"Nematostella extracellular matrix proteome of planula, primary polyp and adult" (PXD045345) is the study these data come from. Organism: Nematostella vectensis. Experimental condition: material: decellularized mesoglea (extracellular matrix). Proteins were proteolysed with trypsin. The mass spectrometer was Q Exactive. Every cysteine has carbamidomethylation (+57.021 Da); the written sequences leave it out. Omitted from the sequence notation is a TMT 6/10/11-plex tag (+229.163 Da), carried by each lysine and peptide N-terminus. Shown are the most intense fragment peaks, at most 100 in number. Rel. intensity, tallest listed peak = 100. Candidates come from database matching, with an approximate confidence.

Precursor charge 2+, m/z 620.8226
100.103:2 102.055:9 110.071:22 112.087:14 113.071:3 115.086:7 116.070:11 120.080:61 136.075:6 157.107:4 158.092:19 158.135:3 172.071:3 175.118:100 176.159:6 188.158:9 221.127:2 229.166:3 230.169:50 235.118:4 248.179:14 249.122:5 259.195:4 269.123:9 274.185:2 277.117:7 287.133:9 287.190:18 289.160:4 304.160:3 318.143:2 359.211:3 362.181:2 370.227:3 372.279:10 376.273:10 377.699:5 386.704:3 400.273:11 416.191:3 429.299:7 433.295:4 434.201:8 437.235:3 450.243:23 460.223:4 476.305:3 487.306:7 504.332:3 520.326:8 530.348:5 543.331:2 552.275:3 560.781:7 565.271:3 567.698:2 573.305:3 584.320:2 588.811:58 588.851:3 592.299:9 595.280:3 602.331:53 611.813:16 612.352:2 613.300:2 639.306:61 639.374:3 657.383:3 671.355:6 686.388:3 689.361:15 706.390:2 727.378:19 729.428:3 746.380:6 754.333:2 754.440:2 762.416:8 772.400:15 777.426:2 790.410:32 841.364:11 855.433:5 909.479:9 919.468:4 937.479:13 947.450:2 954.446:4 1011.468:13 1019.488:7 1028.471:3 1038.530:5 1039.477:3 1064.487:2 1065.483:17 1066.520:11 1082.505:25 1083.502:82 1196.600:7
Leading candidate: GISDSTFER 99%
PTMs: only the fixed ones
Calculated monoisotopic mass: 1239.6298 Da
Precursor error: +0.7 ppm
Share of listed intensity explained: 55%
Cleavages seen: 8 of 8
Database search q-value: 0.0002
Protein: Double-strand-break repair protein rad21 homolog (NEMVEDRAFT_v1g169110, A7SCY1)
Protein positions: 203-211
Taxon: Nematostella vectensis
Neutral mass: 1239.631 Da
Order not shown by the fragments: none
Ions assigned: 175.118 is y1 | 304.160 is y2 | 552.275 is y4 | 639.306 is y5 | 754.333 is y6 | 841.364 is y7 | 954.446 is y8 | 287.190 is b1 | 400.273 is b2 | 487.306 is b3 | 602.331 is b4 | 689.361 is b5 | 790.410 is b6 | 937.479 is b7 | 1066.520 is b8 | 157.107 is y1-18 | 158.092 is y1-17 | 287.133 is y2-17 | 434.201 is y3-17 | 584.320 is b4-18 | 671.355 is b5-18 | 772.400 is b6-18 | 919.468 is b7-18 | 259.195 is a1 | 372.279 is a2 | 762.416 is a6 | 909.479 is a7 | 1038.530 is a8 | 611.813 is precursor-18^2 | 221.127 is internal TF-28 | 249.122 is internal TF | 277.117 is internal FE | 102.055 is immonium E | 112.087 is immonium R-17 | 120.080 is immonium F | 230.169 is cleaved tag